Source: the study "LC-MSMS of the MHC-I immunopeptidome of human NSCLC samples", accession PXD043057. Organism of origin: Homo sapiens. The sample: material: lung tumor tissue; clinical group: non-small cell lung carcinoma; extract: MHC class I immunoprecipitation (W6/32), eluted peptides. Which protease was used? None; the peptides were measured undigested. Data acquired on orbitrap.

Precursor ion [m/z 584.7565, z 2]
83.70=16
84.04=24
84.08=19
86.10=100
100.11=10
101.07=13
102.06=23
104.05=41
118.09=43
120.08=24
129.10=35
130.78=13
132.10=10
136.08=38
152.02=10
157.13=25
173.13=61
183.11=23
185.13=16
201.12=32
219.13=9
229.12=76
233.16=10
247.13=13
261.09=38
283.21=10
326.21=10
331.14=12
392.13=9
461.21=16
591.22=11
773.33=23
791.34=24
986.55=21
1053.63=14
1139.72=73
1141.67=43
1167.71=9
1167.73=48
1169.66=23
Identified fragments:
* 118.09 = y1 +V
* 247.13 = y2 +E
* 201.12 = b2 +SI
* 461.21 = b4 +ME
* 791.34 = b7 +MQA
* 229.12 = y2-H2O
* 183.11 = b2-H2O
* 773.33 = b7-H2O
* 173.13 = a2
* 261.09 = ME internal
* 331.14 = MQA internal
* 392.13 = MEM internal
* 84.04 = imm E-H2O
* 86.10 = imm L/I
* 101.07 = imm Q
* 102.06 = imm E
* 104.05 = imm M
Candidate: SIMEMQAMEV (99%)
Modifications: none | Chemical formula: C47H81N11O17S3 | Error: +0.9 ppm | Share of listed intensity explained: 53% | Cleavages seen: 5 of 9 | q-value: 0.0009 | Protein: Endoplasmic reticulum membrane sensor NFE2L1 (NFE2L1, Q14494) | Residues: 319-328 | Observed mass: 1167.498 Da